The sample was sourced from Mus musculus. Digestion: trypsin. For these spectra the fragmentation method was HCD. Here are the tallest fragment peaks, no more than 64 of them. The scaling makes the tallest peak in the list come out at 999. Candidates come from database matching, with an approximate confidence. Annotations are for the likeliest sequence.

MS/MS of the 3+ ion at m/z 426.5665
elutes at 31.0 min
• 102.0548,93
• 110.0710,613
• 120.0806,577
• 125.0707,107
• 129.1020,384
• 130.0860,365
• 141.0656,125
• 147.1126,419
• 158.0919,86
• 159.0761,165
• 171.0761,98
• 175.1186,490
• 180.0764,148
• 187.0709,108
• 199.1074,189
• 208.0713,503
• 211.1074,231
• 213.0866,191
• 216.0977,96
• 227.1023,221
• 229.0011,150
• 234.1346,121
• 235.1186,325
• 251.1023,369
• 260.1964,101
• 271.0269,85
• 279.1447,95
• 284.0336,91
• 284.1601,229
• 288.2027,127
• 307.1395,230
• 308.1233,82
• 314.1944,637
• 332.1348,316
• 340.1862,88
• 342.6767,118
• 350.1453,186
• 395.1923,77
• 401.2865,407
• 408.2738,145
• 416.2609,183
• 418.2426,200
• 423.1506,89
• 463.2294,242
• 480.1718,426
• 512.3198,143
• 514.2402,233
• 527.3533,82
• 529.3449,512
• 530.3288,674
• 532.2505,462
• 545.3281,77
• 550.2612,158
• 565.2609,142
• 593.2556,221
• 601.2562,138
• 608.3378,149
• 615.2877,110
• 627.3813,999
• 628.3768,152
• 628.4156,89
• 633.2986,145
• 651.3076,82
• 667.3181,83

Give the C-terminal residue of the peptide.
Residue: arginine (R).

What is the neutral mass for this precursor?
Taking the proton mass 1.00728 off the m/z and then multiplying by 3 gives 1276.678 Da.

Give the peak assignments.
y1: 175.1186
y2: 288.2027
y3: 401.2865
y4: 530.3288
y5: 627.3813
y5++: 314.1944
b2: 235.1186
b3: 350.1453
b4: 463.2294
b5: 550.2612
b6: 651.3076
y1-NH3: 158.0919
y4-H2O: 512.3198
b3-H2O: 332.1348
b5-H2O: 532.2505
b6-H2O: 633.2986
internal TP: 199.1074
internal PD: 213.0866
internal PE: 227.1023
internal PEL: 340.1862
E immonium: 102.0548
H immonium: 110.0710

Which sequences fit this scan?
HPDLSTPELLR (confidence 99%)

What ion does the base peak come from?
m/z 627.3813 = y5; the last 5 residues (PELLR), charge 1+.

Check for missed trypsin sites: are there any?
Zero.

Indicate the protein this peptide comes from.
Afamin (Afm, O89020), residues 362 to 372.

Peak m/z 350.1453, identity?
Ion: b3. m/z: 350.1453. Corresponds to the first 3 residues (HPD), charge 1+.